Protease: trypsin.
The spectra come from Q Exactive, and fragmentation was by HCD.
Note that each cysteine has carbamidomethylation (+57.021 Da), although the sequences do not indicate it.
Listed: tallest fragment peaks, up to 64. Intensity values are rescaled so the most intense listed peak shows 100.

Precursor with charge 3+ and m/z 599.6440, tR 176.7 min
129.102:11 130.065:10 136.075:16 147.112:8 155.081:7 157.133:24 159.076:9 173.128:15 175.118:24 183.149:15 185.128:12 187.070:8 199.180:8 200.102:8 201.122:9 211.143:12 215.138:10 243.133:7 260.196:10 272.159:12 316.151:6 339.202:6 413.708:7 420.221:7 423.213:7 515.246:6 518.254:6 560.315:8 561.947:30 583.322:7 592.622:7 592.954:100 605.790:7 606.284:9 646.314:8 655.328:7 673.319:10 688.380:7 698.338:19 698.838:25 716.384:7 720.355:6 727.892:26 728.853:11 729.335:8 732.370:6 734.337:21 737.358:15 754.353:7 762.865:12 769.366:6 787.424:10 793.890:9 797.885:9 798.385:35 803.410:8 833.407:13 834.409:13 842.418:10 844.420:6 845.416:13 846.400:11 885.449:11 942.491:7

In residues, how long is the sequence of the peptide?
A total of 16 residues.

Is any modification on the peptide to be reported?
None to report.

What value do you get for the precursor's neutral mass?
1795.910 Da, where the mass equals 3 times (m/z − 1.00728).

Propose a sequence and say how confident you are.
IPLQSLDNAFDHGELK
Match confidence: high

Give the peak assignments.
{"y1": 147.112, "y2": 260.196, "y5": 583.322, "y6": 698.338, "y7": 845.416, "y7^2": 423.213, "y12^2": 673.319, "y13^2": 737.358, "y14^2": 793.890, "y15^2": 842.418, "y15^3": 561.947, "b2": 211.143, "b14^2": 769.366, "y1-H2O": 129.102, "y15-H2O^2": 833.407, "a2": 183.149, "internal-SLD": 316.151, "internal-PLQ": 339.202}